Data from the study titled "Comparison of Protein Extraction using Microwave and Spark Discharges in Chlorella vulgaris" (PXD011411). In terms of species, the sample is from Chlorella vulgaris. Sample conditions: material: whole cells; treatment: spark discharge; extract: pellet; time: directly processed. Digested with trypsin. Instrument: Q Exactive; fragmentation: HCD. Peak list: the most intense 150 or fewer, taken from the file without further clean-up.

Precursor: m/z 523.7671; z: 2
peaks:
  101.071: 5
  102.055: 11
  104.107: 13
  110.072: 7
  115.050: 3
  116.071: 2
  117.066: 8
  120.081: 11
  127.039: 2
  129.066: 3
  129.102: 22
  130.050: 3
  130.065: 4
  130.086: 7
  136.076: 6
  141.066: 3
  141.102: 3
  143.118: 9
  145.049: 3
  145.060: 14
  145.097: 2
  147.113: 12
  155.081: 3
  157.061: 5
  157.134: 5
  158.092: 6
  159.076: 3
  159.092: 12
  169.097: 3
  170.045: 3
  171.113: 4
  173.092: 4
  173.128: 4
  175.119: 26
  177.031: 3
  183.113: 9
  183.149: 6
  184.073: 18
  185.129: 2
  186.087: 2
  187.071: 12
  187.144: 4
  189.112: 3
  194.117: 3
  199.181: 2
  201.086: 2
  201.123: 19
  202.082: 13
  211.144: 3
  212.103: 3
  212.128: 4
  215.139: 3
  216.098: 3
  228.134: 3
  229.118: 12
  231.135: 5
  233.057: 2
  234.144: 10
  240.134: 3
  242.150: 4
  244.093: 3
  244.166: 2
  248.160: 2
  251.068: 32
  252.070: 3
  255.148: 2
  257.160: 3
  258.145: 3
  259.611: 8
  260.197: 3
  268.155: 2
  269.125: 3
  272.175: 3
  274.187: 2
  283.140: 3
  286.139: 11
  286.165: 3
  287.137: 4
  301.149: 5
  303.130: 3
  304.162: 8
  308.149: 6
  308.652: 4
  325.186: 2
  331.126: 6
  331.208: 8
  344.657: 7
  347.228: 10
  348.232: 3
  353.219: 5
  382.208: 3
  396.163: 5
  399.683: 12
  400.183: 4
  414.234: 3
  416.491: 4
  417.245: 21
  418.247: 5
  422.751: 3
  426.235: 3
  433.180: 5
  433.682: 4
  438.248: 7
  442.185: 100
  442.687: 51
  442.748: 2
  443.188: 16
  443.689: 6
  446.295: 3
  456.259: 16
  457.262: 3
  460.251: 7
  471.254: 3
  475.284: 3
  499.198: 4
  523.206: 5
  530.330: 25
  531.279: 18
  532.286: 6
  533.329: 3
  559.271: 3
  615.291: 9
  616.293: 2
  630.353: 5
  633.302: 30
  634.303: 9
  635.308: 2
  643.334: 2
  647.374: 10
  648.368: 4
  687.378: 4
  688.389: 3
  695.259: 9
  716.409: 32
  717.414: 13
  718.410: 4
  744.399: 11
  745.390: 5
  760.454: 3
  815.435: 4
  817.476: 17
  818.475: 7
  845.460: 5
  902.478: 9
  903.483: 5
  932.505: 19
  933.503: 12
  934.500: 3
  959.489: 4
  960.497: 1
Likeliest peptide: SGGEWILER, probability 0.99
Chemical formula: C46H71N13O15
Theoretical neutral mass: 1045.5193 Da
Precursor error: +0.4 ppm
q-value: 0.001
Organism: Chlorella vulgaris
Observed mass: 1045.520 Da
Specificity: one end was not made by the enzyme
Order not shown by the fragments: none
Peak annotations: 102.055 = imm(E), 117.066 = a2, 145.060 = b2, 158.092 = y1-NH3, 159.092 = imm(W), 175.119 = y1, 184.073 = b3-H2O, 202.082 = b3, 244.093 = int(GGE), 287.137 = y2-NH3, 303.130 = a4, 304.162 = y2, 331.126 = b4, 417.245 = y3, 418.247 = y3+i, 499.198 = b5-H2O, 530.330 = y4, 716.409 = y5, 717.414 = y5+i, 845.460 = y6, 902.478 = y7, 903.483 = y7+i, 959.489 = y8, 960.497 = y8+i